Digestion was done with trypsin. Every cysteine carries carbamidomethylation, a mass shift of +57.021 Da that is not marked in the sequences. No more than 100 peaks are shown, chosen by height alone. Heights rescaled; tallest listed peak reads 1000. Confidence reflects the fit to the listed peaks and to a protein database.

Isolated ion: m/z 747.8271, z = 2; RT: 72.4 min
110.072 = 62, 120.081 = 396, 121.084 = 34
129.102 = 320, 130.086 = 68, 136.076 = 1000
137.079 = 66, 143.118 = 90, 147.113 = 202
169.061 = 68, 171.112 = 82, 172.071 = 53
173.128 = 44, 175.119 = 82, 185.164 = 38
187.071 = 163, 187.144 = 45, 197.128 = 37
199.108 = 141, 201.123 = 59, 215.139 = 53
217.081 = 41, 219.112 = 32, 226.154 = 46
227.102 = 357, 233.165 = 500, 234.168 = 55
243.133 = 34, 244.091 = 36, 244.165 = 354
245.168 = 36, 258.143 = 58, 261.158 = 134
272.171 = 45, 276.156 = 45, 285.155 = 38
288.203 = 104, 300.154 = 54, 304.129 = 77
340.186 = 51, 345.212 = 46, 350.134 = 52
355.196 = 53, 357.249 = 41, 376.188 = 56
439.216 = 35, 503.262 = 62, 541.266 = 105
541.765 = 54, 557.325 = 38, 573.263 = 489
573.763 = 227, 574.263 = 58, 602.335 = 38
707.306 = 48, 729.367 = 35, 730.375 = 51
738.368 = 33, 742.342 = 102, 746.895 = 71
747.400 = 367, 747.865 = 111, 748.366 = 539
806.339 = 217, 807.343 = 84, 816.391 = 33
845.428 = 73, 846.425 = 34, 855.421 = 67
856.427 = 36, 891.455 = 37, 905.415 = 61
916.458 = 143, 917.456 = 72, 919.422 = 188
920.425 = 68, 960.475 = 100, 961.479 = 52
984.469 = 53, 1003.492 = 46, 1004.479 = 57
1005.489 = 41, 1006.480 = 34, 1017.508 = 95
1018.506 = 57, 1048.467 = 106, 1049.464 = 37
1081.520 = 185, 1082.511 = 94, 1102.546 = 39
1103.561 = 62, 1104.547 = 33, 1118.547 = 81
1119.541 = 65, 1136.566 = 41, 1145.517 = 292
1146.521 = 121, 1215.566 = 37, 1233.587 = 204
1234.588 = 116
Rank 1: EGYPE[+14.0157]VGM[+15.9949]YYEK (75%); anything else (25%)
Neutral mass: 1493.640 Da
Fragment assignments: y1-H2O at 129.102; y1-NH3 at 130.086; imm. Y at 136.076; imm. Y M+1 at 137.079; y1 at 147.113; b2-H2O at 169.061; b2 at 187.071; y2-H2O at 258.143; y2 at 276.156; E[+14.0157]VG internal at 300.154; PE[+14.0157]V internal at 340.186; b3 at 350.134; y3 at 439.216; y9-CH4SO++ at 541.266; y9-CH4SO++ M+1 at 541.765; y9++ at 573.263; y9++ M+1 at 573.763; y9++ M+2 at 574.263; PE[+14.0157]VGM[+15.9949]Y internal at 707.306; y6-CH4SO at 742.342; y6 at 806.339; y6 M+1 at 807.343; y7 at 905.415; y8-CH4SO at 984.469; y8 at 1048.467; y8 M+1 at 1049.464; y9-CH4SO at 1081.520; y9 at 1145.517; y9 M+1 at 1146.521